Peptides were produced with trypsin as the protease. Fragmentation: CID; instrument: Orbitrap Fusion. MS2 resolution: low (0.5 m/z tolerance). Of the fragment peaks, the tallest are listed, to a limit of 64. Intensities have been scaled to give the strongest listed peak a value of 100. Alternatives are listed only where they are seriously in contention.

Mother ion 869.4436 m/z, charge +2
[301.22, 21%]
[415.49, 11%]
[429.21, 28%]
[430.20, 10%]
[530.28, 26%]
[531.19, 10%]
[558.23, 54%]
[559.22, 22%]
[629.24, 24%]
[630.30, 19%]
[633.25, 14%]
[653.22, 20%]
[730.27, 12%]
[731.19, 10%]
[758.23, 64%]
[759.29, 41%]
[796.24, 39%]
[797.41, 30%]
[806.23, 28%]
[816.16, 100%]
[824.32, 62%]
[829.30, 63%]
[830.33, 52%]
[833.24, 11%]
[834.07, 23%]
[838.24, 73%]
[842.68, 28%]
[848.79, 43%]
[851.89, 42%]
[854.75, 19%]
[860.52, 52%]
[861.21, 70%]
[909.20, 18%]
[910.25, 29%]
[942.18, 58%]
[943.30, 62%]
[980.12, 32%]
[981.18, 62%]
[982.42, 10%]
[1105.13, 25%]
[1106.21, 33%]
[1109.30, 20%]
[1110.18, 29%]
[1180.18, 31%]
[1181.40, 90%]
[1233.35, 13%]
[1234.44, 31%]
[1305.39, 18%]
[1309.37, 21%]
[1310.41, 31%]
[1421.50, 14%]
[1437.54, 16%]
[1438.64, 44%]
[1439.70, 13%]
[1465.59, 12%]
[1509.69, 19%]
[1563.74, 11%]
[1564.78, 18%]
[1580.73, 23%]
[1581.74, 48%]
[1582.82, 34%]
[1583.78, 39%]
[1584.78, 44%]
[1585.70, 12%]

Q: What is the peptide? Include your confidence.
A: [TMT6plex]-AQEAEALYQAC[Carbamidomethyl]VR
Estimated probability: 0.99

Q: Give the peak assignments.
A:
301.22	b1
429.21	b2
430.20	b2 isotope
530.28	a3
558.23	b3
559.22	b3 isotope
629.24	b4
633.25	y5
730.27	a5
758.23	b5
759.29	b5 isotope
796.24	y6
829.30	b6
860.52	precursor-H2O 2+
909.20	y7
942.18	b7
980.12	y8
1109.30	y9
1180.18	y10
1233.35	b9
1309.37	y11
1437.54	y12
1563.74	b12

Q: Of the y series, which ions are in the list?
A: y5, y6, y7, y8, y9, y10, y11 and y12.